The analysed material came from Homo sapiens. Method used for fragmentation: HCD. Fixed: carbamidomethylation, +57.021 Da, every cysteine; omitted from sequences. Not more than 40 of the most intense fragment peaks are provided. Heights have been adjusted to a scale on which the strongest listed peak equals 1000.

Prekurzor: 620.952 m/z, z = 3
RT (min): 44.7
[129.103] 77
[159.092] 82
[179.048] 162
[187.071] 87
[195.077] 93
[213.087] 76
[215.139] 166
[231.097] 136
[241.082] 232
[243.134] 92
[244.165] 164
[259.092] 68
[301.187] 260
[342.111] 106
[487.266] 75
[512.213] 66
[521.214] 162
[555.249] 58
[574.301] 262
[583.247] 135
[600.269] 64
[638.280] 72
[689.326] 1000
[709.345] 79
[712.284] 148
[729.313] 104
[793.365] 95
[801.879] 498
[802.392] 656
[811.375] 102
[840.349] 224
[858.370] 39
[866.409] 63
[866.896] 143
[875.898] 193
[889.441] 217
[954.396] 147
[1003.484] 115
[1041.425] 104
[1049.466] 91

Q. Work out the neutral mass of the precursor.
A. 1859.834 Da, the result of (m/z minus 1.00728) times 3.

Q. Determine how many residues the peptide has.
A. Residue count: 16.

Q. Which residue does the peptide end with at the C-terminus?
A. Lysine, symbol K.

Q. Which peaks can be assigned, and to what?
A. y1-H2O at 129.103 | immonium W at 159.092 | internal EG at 187.071 | a2 at 231.097 | b2-H2O at 241.082 | y2 at 244.165 | b2 at 259.092 | y3 at 301.187 | y4 at 487.266 | b9-H2O++ at 521.214 | y5 at 574.301 | b5-H2O at 583.247 | y6 at 689.326 | b6-H2O at 712.284 | y14-NH3++ at 793.365 | y14++ at 801.879 | b7-H2O at 840.349 | y8 at 889.441 | b8-H2O at 954.396 | y9 at 1003.484 | b9-H2O at 1041.425

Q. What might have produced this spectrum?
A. EEGEREQNSLDSWGPK
Reliability: 99%
Alternative assignments: -

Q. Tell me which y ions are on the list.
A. y2, y3, y4, y5, y6, y8, y9 and y14.